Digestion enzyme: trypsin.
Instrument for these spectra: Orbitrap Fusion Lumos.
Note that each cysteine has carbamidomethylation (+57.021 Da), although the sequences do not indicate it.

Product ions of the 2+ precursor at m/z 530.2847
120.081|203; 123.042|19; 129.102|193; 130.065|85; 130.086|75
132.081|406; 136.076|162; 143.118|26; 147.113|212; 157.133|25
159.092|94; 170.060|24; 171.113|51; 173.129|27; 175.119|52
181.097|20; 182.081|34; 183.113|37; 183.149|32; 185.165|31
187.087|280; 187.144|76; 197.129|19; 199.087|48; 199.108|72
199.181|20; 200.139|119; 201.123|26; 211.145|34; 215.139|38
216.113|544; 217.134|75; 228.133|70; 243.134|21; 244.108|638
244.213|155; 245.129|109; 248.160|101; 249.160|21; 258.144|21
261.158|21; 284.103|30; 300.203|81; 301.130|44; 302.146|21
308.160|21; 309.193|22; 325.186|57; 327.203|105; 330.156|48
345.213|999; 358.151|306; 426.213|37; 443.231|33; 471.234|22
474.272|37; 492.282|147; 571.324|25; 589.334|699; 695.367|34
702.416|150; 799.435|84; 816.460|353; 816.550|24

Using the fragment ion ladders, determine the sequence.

Taking the precursor at m/z 530.2847 with its charge of 2+, we get a neutral mass of 1058.555 Da.

Start at 19.018 (water plus a proton) and follow the y series from the C-terminus:
y1 147.113: +128.095 = K
y2 248.160: +101.047 = T
y3 345.213: +97.053 = P
y4 492.282: +147.069 = F
y5 589.334: +97.052 = P
y6 702.416: +113.082 = L/I
y7 816.460: +114.044 = N
Interval from the last y ion to the full peptide (MH+): 243.10 = tentatively D + K, or D + Q, or E + N, or G + W, order unknown

Series: b; read from: N-terminus; start: a proton (1.007):
b2 244.108: +243.101 = tentatively D + Q, or E + N, or G + W, order unknown
b3 358.151: +114.043 = N
b4 471.234: +113.083 = L/I

Sequence with mass gaps: [243.101]NLPFPTK. I and L are not distinguished.

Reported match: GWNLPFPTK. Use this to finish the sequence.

The gap of 243.101 is GW, calculated 243.101.
The whole peptide comes to 1058.555 Da, against 1058.555 measured.

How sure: near certain
Labelled peaks: 345.213 y3+ | 589.334 y5+ | 244.108 b2+ | 216.113 a2+ | 816.460 y7+ | 358.151 b3+ | 147.113 y1+ | 120.081 imm(F) | 129.102 y1-H2O+ | 702.416 y6+ | 492.282 y4+ | 200.139 internal NL-CO | 245.129 internal PF | 327.203 y3-H2O+ | 248.160 y2+ | 159.092 imm(W) | 799.435 y7-NH3+ | 130.086 y1-NH3+ | 217.134 internal PF-CO | 199.108 internal PT | 228.133 internal NL | 325.186 internal NLP | 171.113 internal PT-CO | 330.156 a3+ | 301.130 internal WN | 474.272 y4-H2O+ | 211.145 internal LP | 443.231 internal PFPT | 183.149 internal LP-CO | 571.324 y5-H2O+ | 471.234 b4+ | 181.097 internal PT-H2O